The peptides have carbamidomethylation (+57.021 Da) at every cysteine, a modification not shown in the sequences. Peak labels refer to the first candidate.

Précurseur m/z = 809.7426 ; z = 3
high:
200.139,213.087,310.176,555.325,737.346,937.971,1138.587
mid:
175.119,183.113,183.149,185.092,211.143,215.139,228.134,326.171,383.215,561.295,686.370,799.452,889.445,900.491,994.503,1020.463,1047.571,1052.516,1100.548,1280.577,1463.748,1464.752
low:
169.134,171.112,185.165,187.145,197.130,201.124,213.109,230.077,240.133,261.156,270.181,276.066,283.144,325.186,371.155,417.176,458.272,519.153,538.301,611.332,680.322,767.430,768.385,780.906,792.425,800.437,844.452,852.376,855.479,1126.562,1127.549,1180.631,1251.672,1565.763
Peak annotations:
- y2, 310.176
- y6, 680.322
- y7, 737.346
- y8, 852.376
- y10, 1020.463
- y12, 1280.577
- y14^2, 768.385
- y16^2, 889.445
- y17^2, 937.971
- y18^2, 994.503
- y20^2, 1100.548
- b2, 228.134
- b3, 325.186
- a2, 200.139
- LPD internal, 326.171
- PSGE internal, 371.155
Top candidate: NLPDLPLEVRPYPADGPSGEYK - 99%
PTMs: none
Precursor error: -2.4 ppm
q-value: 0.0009
Protein match: Uncharacterized protein (DPMN_012308, A0A9D4N5A3)
Order not shown by the fragments: N1-L2, L7-E8, V9-R10, P11-Y12, P13-A14, P17-E20, Y21-K22

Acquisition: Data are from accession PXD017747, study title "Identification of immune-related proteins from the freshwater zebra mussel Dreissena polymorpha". Organism: Dreissena polymorpha. The digestion used trypsin. The instrument in this experiment was Q Exactive HF.